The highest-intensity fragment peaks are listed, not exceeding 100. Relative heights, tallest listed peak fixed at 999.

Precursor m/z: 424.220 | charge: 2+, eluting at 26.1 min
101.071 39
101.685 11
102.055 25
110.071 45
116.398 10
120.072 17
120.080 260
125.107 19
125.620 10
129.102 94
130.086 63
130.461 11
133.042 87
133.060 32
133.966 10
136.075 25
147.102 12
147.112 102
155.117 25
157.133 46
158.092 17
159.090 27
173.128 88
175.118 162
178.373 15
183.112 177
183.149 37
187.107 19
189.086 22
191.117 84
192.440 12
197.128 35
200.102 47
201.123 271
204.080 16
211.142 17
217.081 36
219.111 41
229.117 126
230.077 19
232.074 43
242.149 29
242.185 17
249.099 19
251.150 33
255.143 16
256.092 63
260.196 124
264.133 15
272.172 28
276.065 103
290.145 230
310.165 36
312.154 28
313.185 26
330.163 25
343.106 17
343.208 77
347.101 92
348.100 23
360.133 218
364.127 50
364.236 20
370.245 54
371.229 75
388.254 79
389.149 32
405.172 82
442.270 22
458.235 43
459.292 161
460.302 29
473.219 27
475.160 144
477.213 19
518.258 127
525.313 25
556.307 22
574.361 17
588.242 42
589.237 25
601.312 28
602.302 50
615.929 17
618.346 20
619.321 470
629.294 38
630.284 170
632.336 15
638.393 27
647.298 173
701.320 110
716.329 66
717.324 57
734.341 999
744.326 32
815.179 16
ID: LDC(cam)AQLK (prob. 99%)
Molecular formula: C35H62N10O12S
Theoretical neutral mass: 846.4269 Da
Explained intensity: 55%
Cleavages seen: 6 of 6
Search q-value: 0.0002
Source protein: 2',3'-cyclic-nucleotide 3'-phosphodiesterase (CNP, P09543)
Protein's organism: Homo sapiens
Observed mass: 846.425 Da
Stretches of unproven order: none
Annotated peaks:
147.112  y1
260.196  y2
388.254  y3
459.292  y4
619.321  y5
310.165  y5^2+
734.341  y6
229.117  b2
389.149  b3
588.242  b5
701.320  b6
129.102  y1-H2O
130.086  y1-NH3
242.185  y2-H2O
370.245  y3-H2O
371.229  y3-NH3
717.324  y6-NH3
201.123  a2
200.102  AQ internal
204.080  C(cam)A-CO internal
232.074  C(cam)A internal
242.149  QL internal
276.065  DC(cam) internal
313.185  AQL internal
347.101  DC(cam)A internal
360.133  C(cam)AQ internal
473.219  C(cam)AQL internal
475.160  DC(cam)AQ internal
101.071  imm Q
133.042  imm C(cam)

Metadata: Sampled organism(s): Homo sapiens. Conditions of this sample: material: retinal pigment epithelium, organelle-enriched fraction; clinical group: no AMD (Minnesota Grading System stage 1). Digest: trypsin. Acquisition was done on Orbitrap Fusion Lumos.